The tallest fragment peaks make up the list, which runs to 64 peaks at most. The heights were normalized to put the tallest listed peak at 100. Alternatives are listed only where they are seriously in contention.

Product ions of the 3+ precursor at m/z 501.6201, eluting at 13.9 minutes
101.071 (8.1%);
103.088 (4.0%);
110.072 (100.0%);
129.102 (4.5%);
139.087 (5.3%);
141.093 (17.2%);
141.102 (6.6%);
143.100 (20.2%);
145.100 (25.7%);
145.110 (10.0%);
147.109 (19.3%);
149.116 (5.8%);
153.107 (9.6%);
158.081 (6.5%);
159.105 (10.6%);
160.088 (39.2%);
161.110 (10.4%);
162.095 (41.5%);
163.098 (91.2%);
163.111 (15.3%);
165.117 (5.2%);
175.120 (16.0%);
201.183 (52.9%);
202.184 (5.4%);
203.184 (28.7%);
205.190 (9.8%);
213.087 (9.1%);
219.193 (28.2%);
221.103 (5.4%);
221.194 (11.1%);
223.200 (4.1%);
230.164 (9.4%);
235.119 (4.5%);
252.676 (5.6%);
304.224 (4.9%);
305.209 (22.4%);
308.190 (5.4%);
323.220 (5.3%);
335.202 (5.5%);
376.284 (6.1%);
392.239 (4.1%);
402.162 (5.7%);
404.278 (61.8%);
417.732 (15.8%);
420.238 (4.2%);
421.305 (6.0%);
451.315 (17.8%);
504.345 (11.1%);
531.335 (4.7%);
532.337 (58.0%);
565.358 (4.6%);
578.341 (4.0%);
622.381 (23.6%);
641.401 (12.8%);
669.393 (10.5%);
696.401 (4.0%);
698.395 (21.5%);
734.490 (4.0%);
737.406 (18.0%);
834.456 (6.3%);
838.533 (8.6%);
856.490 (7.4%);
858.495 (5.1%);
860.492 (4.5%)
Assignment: [iTRAQ8plex]-VQHPN[Deamidated]GNK[iTRAQ8plex] (confident)
Mass error: -5.2 ppm | Share of listed intensity explained: 37%
Annotation: 101.071: imm Q; 110.072: imm H; 305.209: intact tag; 335.202: b3++; 376.284: a1; 404.278: b1; 417.732: y5++; 451.315: y1; 504.345: a2; 532.337: b2; 565.358: y2; 622.381: y3; 641.401: a3; 669.393: b3; 737.406: y4; 834.456: y5

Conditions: Source species: Homo sapiens. Conditions of this sample: material: uterosacral ligament connective tissue. Proteins were cut into peptides with trypsin. Mass spectrometer: Q Exactive.